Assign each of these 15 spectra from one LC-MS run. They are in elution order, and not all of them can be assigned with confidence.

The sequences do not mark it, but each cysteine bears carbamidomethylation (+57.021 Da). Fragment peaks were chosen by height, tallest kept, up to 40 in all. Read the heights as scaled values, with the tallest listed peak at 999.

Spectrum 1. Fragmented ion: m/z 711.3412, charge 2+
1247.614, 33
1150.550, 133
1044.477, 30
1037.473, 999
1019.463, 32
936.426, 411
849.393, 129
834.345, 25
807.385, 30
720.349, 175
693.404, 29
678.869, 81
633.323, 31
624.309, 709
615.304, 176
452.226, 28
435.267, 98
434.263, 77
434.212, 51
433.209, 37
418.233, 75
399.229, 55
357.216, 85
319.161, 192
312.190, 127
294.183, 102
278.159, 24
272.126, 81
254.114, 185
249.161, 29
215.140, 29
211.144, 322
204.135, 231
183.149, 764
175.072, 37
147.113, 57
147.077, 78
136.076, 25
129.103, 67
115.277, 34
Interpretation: SSPITSESNTVDGK
Conf.: 0.99
Ion assignments: y1-H2O = 129.103, a2 = 147.077, y1 = 147.113, b2 = 175.072, int(PI-CO) = 183.149, y2 = 204.135, int(PI) = 211.144, int(IT) = 215.140, b3-H2O = 254.114, b3 = 272.126, int(PIT-H2O) = 294.183, int(PIT) = 312.190, y3 = 319.161, y4 = 418.233, y6-H2O = 615.304, y12++ = 624.309, y6 = 633.323, y7 = 720.349, y8 = 849.393, y9 = 936.426, y10-H2O = 1019.463, y10 = 1037.473, y11 = 1150.550, y12 = 1247.614

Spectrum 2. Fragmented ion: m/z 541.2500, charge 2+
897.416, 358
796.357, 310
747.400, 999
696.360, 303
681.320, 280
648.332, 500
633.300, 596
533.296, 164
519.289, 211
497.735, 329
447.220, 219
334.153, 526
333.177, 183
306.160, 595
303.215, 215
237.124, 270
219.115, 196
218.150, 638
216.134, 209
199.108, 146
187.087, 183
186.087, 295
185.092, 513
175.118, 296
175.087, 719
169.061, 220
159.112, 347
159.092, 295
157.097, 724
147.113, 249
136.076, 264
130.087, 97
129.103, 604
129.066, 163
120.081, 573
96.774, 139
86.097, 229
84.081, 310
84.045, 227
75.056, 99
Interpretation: SPTYWNN(deam)AK
Conf.: 0.98
Ion assignments: imm(K-NH3) = 84.081, y1-H2O = 129.103, y1-NH3 = 130.087, imm(Y) = 136.076, y1 = 147.113, a2 = 157.097, imm(W) = 159.092, b2 = 185.092, y2 = 218.150, y3 = 333.177, y4 = 447.220, y8++ = 497.735, y5 = 633.300, y6 = 796.357, y7 = 897.416

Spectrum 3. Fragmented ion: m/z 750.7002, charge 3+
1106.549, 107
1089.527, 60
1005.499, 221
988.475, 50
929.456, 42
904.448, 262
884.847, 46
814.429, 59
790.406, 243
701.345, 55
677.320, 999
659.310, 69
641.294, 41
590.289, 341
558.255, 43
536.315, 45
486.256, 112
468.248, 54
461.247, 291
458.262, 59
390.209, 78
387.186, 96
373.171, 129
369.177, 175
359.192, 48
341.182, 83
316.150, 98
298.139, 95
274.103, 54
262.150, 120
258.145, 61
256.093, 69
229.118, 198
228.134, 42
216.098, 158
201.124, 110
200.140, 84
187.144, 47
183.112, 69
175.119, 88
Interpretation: LDSAVTNLN(deam)NTTTNLSEAQSR
Conf.: 0.85
Other candidates: LDSAVTNLNN(deam)TTTNLSEAQSR (confidence 0.10)
Same sequence; the site is what is uncertain.
Ion assignments (first sequence): y1 = 175.119, int(NL-CO) = 200.140, a2 = 201.124, int(TN) = 216.098, int(NL) = 228.134, b2 = 229.118, int(DSA-H2O) = 256.093, int(SAV) = 258.145, y2 = 262.150, int(DSA) = 274.103, b3-H2O = 298.139, b3 = 316.150, a4 = 359.192, b4-H2O = 369.177, int(DSAV) = 373.171, b4 = 387.186, y3 = 390.209, a5 = 458.262, y4 = 461.247, b5-H2O = 468.248, b5 = 486.256, y5 = 590.289, y6-H2O = 659.310, y6 = 677.320, b7 = 701.345, y7 = 790.406, b8 = 814.429, y8 = 904.448, b9 = 929.456, y9-NH3 = 988.475, y9 = 1005.499, y10 = 1106.549

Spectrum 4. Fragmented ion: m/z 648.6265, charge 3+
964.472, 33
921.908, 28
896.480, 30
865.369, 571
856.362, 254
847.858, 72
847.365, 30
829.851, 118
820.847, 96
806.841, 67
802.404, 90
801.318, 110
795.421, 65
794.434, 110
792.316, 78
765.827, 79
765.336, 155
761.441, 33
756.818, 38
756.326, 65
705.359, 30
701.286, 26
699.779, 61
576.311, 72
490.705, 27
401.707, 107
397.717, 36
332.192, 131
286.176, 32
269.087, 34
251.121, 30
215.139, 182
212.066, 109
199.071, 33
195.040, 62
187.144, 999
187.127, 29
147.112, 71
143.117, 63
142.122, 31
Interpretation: TLAEGQNVEFEIQDGQK with a calcium ion in place of two protons (+37.947 Da); the site is not settled
Conf.: 0.40
Ion assignments: y1 = 147.112, a2 = 187.144, b2 = 215.139, b3 = 286.176, y3 = 332.192, y13-H2O++ = 756.326, y13-NH3++ = 756.818, y13++ = 765.336, y14-H2O++ = 820.847, y14++ = 829.851, y15-H2O++ = 856.362, y15++ = 865.369, y16++ = 921.908, y8 = 964.472

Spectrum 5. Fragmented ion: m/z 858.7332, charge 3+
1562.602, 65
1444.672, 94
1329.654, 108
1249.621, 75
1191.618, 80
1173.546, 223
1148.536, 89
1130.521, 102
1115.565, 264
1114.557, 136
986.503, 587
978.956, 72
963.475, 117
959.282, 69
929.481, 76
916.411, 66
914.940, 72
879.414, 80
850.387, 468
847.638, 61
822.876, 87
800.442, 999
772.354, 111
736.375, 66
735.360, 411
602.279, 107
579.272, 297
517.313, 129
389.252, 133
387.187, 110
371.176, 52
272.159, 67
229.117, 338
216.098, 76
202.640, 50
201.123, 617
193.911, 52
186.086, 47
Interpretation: not identified

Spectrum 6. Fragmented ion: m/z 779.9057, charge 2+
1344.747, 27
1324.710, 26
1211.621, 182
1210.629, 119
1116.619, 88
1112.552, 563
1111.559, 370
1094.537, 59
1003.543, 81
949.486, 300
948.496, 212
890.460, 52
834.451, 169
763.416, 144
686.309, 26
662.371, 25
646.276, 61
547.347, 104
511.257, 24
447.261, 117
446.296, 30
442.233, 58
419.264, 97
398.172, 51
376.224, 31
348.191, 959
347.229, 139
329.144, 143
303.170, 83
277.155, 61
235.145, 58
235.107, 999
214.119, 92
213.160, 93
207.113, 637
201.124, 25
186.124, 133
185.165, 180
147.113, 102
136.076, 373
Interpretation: AYLVYN(deam)ATDTVTVK
Conf.: 0.98
Ion assignments: imm(Y) = 136.076, y1 = 147.113, int(LV-CO) = 185.165, int(TV) = 201.124, a2 = 207.113, int(LV) = 213.160, b2 = 235.107, int(YL) = 277.155, y3 = 347.229, b3 = 348.191, int(YLV) = 376.224, a4 = 419.264, y4 = 446.296, b4 = 447.261, y5 = 547.347, y6 = 662.371, y7 = 763.416, y8 = 834.451, y9 = 949.486, y10-H2O = 1094.537, y10 = 1112.552, y11 = 1211.621, y12 = 1324.710

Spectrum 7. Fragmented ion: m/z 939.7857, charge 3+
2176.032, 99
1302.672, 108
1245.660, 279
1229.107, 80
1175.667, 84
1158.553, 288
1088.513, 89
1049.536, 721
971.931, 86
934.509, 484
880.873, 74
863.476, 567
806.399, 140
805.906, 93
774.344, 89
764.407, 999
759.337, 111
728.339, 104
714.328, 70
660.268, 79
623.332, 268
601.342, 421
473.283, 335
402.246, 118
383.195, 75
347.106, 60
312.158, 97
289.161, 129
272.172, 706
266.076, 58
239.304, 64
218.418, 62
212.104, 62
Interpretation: LACGEEVKAEAAN(deam)GNGPVDAVYQAINR
Conf.: 0.45
Other candidates: LACGEEVKAEAANGN(deam)GPVDAVYQAINR (confidence 0.40)
Ion assignments (first sequence): y2 = 289.161, int(PVD) = 312.158, int(PVDA) = 383.195, y3 = 402.246, y4 = 473.283, y5 = 601.342, y11++ = 623.332, b6 = 660.268, b7 = 759.337, y6 = 764.407, y7 = 863.476, y8 = 934.509, y9 = 1049.536, b11 = 1158.553, y11 = 1245.660, y12 = 1302.672

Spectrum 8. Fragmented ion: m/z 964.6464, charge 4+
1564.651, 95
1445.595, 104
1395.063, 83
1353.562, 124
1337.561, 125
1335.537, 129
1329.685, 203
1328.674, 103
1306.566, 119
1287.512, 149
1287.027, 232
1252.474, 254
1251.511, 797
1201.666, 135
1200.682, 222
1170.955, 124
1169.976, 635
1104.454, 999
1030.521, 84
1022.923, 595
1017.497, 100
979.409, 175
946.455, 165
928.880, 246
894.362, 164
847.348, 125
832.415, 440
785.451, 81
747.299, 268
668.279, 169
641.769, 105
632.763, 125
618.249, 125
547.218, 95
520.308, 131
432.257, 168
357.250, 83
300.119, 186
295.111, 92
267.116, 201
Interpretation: VDTCAAEFATDTAYMYSTYEEECEANPSTDREK at M+1
Conf.: 0.99
Ion assignments: int(YM-CO) = 267.116, int(YM) = 295.111, y3 = 432.257, b5 = 547.218, b6 = 618.249, b7 = 747.299, y7 = 832.415, y14++ = 847.348, b8 = 894.362, y15++ = 928.880, y8 = 946.455, y16++ = 979.409, y9 = 1017.497, y17++ = 1022.923, y18++ = 1104.454, y19++ = 1169.976, y20++ = 1251.511, y21++ = 1287.027, y11 = 1306.566, b13-H2O = 1335.537, y22++ = 1337.561, b13 = 1353.562, y23++ = 1395.063, y24++ = 1445.595, y13 = 1564.651

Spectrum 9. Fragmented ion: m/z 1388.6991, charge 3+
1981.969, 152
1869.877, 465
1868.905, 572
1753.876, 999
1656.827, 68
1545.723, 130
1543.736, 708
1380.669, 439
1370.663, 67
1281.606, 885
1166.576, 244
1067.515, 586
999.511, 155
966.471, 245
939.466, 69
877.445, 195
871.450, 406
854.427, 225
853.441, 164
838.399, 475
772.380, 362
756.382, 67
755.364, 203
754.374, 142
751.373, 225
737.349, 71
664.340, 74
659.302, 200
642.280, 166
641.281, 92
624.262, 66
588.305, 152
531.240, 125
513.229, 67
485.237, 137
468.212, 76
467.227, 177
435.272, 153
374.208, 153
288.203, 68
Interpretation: SNVTEGALVQN(deam)GQATALATVQQLDPIYVDVTQSSNDFLR
Conf.: 0.65
Other candidates: SNVTEGALVQNGQATALATVQQLDPIYVDVTQSSNDFLR at M+1 (confidence 0.15)
A deamidated peptide is hard to tell from a heavier isotope of the unmodified one.
Ion assignments (first sequence): y2 = 288.203, int(PIY) = 374.208, y3 = 435.272, int(QQLD) = 485.237, b5-H2O = 513.229, b5 = 531.240, int(PIYVD) = 588.305, b7-H2O = 641.281, b7-NH3 = 642.280, b7 = 659.302, y5 = 664.340, y6 = 751.373, b8-H2O = 754.374, b8-NH3 = 755.364, b8 = 772.380, y7 = 838.399, b9-H2O = 853.441, b9-NH3 = 854.427, b9 = 871.450, y15++ = 877.445, y8 = 966.471, b10 = 999.511, y9 = 1067.515, y10 = 1166.576, y11 = 1281.606, b14 = 1370.663, y12 = 1380.669, y13 = 1543.736, y14 = 1656.827, y15 = 1753.876, y16 = 1868.905, y17 = 1981.969

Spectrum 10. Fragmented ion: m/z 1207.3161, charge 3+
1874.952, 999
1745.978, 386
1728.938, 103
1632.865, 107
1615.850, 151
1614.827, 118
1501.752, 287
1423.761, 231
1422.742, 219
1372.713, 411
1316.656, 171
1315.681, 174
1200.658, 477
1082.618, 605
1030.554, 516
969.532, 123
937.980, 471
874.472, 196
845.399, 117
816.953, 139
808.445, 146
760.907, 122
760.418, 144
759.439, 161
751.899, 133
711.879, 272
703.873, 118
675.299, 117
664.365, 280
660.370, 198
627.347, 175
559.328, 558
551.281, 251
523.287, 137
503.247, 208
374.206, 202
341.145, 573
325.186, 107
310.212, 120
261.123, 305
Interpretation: ITLQN(deam)GKLNVPENPIIPYIEGDGIGVDVTPAMLK
Conf.: 0.45
Other candidates: ITLQNGKLN(deam)VPENPIIPYIEGDGIGVDVTPAMLK (confidence 0.35)
Same sequence; the site is what is uncertain.
Ion assignments (first sequence): int(PY) = 261.123, b3-H2O = 310.212, int(NPI) = 325.186, int(PEN) = 341.145, y3-NH3 = 374.206, int(PYIE) = 503.247, int(PENPI) = 551.281, y5 = 559.328, y6 = 660.370, int(PENPII) = 664.365, int(PYIEGD) = 675.299, b13++ = 711.879, b14-NH3++ = 751.899, y7 = 759.439, b14++ = 760.418, b15-NH3++ = 808.445, b15++ = 816.953, y8 = 874.472, y18++ = 937.980, y10 = 1030.554, b10 = 1082.618, y12 = 1200.658, y13 = 1315.681, y14 = 1372.713, b13 = 1422.742, y27-H2O++ = 1423.761, y15 = 1501.752, y16 = 1614.827, b15-NH3 = 1615.850, b15 = 1632.865, b16-NH3 = 1728.938, b16 = 1745.978, y18 = 1874.952

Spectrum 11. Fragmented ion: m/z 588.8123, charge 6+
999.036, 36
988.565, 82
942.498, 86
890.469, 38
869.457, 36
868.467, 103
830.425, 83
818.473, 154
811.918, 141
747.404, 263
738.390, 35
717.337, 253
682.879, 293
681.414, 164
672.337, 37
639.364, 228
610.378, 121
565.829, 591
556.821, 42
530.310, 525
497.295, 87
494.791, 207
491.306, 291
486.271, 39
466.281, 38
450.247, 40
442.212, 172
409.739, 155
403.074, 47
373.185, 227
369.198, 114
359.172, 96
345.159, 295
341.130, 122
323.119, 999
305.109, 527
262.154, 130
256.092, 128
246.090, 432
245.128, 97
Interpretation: MNVPFQLADSALDKLFLEESFAAGLHALKGHR at M+2
Conf.: 0.99
Ion assignments: int(PF) = 245.128, b2 = 246.090, b3 = 345.159, y3 = 369.198, int(PFQ) = 373.185, y7++ = 409.739, b4 = 442.212, y8++ = 466.281, int(PFQL) = 486.271, y9++ = 494.791, y4 = 497.295, y10++ = 530.310, y11++ = 565.829, y5 = 610.378, y12++ = 639.364, int(PFQLAD) = 672.337, y6 = 681.414, y13++ = 682.879, b6 = 717.337, y14-H2O++ = 738.390, y14++ = 747.404, y15++ = 811.918, y7 = 818.473, b7 = 830.425, y16++ = 868.467

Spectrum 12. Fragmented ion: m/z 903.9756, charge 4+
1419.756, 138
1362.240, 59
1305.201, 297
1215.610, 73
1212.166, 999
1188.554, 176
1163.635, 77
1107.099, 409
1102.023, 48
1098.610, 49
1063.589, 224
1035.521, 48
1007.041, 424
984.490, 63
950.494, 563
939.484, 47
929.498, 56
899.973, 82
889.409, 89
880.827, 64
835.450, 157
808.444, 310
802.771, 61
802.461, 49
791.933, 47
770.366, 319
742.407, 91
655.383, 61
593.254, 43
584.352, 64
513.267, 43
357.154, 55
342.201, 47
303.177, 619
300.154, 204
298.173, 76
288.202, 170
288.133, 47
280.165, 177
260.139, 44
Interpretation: WTSQSALDLGEPLSLITESVFARYISSLKDQR at M+2
Conf.: 0.90
Ion assignments: a2 = 260.139, int(PLS-H2O) = 280.165, b2 = 288.133, int(PLS) = 298.173, int(ALD) = 300.154, y2 = 303.177, int(LDL) = 342.201, b3-H2O = 357.154, y12++ = 742.407, y13++ = 791.933, y21+++ = 808.444, y14++ = 835.450, b8 = 889.409, y15++ = 899.973, y8-NH3 = 929.498, y16++ = 950.494, b9-H2O = 984.490, y17++ = 1007.041, y18++ = 1063.589, y19++ = 1107.099, y20++ = 1163.635, b11 = 1188.554, y21++ = 1212.166, y23++ = 1305.201

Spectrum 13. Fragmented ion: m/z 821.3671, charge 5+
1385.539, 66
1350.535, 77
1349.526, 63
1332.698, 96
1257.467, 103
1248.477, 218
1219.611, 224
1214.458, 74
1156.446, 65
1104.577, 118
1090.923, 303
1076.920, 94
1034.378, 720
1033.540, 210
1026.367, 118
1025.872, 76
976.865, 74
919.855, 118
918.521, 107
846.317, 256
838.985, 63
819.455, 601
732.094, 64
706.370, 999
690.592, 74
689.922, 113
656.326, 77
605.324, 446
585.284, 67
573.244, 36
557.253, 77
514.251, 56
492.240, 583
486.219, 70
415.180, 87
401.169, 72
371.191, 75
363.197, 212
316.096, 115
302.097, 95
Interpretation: DDTQIHTHMCYCEFNDIMDSIAALDADVITIETSR at M+2
Conf.: 0.99
Ion assignments: int(DAD) = 302.097, y3 = 363.197, int(AALD) = 371.191, int(LDAD) = 415.180, y4 = 492.240, b5 = 573.244, y5 = 605.324, b16+++ = 689.922, y6 = 706.370, y7 = 819.455, b13++ = 846.317, y8 = 918.521, b14++ = 919.855, b15++ = 976.865, b16-NH3++ = 1025.872, b16-NH3++ 13C = 1026.367, y9 = 1033.540, b16++ = 1034.378, b17++ = 1090.923, y10 = 1104.577, b18++ = 1156.446, y11 = 1219.611, b20-H2O++ = 1248.477, b20++ = 1257.467, y12 = 1332.698, b22++ = 1349.526

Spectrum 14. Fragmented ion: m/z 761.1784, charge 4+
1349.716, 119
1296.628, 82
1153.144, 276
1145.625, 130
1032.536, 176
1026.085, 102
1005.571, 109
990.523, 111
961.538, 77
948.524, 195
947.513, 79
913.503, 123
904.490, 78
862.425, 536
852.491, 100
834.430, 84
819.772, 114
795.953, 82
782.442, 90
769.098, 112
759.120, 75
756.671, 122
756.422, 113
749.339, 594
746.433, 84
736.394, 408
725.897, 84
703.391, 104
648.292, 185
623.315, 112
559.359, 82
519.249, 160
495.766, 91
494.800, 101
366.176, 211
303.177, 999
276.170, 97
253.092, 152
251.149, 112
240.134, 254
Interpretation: GTVIDHIPAQIGFKLLSLFKLTETDQR at M+1
Conf.: 0.99
Ion assignments: b3-H2O = 240.134, int(HI) = 251.149, int(DH) = 253.092, int(FK) = 276.170, y2 = 303.177, int(IDH) = 366.176, y8++ = 495.766, y4 = 519.249, b6 = 623.315, y5 = 648.292, y12++ = 725.897, b7 = 736.394, y6 = 749.339, parent-H2O++++ = 756.422, parent-NH3++++ = 756.671, y20+++ = 769.098, y13++ = 782.442, b15++ = 795.953, b16++ = 852.491, y7 = 862.425, b9 = 904.490, b25+++ = 913.503, y16++ = 948.524, y25+++ = 961.538, y8 = 990.523, b19++ = 1026.085, b10 = 1032.536, b11 = 1145.625, y20++ = 1153.144, b13 = 1349.716

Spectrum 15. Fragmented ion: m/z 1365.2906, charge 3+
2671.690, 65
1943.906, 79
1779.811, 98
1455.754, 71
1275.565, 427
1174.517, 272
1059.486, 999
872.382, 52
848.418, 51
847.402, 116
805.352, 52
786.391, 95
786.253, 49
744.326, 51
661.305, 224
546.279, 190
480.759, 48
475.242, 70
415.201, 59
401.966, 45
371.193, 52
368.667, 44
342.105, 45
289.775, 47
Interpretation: AWLDSSYLSGANQSWIEQLYEDFLTDPDSVDANWR at M+2
Conf.: 0.55
Ion assignments: int(IEQ) = 371.193, y7-H2O++ = 415.201, y3 = 475.242, y4 = 546.279, y5 = 661.305, b7-H2O = 805.352, y7 = 847.402, y9 = 1059.486, y10 = 1174.517, y11 = 1275.565

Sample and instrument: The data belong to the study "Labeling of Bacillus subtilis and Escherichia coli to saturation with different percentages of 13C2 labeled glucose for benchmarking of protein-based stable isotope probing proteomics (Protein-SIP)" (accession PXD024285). Species in the dataset: Escherichia coli and Bacillus subtilis subsp. subtilis 6051-HGW. Recorded for this sample: strain: K12; material: cells; medium: M9 minimal medium with glucose; treatment: glucose-2-13C labeling; dose: 0% 13C2 glucose (natural abundance). The protease here was trypsin. For these measurements the instrument was Q Exactive Plus and fragmentation was done by HCD.